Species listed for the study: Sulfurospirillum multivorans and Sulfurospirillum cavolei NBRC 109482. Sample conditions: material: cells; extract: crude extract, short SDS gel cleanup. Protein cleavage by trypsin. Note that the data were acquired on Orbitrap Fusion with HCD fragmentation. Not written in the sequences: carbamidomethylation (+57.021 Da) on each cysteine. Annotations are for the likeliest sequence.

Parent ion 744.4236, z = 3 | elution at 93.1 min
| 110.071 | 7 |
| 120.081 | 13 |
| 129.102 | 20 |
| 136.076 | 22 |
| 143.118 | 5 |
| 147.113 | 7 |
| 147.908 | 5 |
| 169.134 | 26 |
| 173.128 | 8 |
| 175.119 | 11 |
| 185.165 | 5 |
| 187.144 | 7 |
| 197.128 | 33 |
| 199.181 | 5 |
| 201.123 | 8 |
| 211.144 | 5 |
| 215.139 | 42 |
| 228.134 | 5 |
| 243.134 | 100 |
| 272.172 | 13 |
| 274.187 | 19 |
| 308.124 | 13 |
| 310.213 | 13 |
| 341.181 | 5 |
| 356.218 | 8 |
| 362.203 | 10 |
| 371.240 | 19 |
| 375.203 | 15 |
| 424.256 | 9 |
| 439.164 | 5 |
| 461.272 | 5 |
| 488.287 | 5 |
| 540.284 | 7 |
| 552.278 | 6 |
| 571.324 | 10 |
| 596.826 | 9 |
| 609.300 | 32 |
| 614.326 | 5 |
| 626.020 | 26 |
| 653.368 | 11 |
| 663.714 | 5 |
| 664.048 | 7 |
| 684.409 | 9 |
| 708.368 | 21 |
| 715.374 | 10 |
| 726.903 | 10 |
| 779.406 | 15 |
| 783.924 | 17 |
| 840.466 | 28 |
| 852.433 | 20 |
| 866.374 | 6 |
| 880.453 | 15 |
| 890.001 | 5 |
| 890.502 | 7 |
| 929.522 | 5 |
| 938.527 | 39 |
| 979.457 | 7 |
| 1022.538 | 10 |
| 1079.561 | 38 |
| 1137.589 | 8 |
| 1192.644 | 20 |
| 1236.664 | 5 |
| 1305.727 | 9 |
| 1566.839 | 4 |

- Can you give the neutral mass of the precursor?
  Multiplying (m/z − 1.00728) by 3 gives a neutral mass of 2230.249 Da.

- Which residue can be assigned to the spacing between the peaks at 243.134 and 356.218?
  A residue mass of 113.084, that of leucine or isoleucine (L/I), matches the observed gap of 113.084.

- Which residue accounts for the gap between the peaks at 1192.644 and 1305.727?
  The separation is 113.083, consistent with leucine or isoleucine (L/I) at residue mass 113.084.

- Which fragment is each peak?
  y1 +R (175.12); y2 +P (272.17); y3 +V (371.24); y5 +QD (614.33); y6 +T (715.37); y7 +H (852.43); y9 +GI (1022.54); y10 +G (1079.56); y10(2+) (540.28); y11 +L (1192.64); y11(2+) (596.83); y12 +L (1305.73); y12(2+) (653.37); y13(2+) +F (726.90); y14 +N (1566.84); y14(2+) (783.92); y15(2+) +I (840.47); y16(2+) +V (890.00); y17(2+) +P (938.53); y17(3+) (626.02); y18(3+) +I (663.71); b2 +LE (243.13); b3 +I (356.22); y17-18(2+) (929.52); a2 (215.14); internal-PV-28 (169.13); internal-PV (197.13); internal-IP (211.14); internal-IN (228.13); internal-IPV (310.21); internal-INF (375.20); internal-PVIN (424.26); internal-INFL (488.29); internal-PVINF (571.32); internal-PVINFL (684.41); imm. H (110.07); imm. F (120.08); y18(3+) isotope (664.05); y16(2+) isotope (890.50)

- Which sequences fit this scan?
  * LEIPVINFLLGGIHTQDVPR: 0.99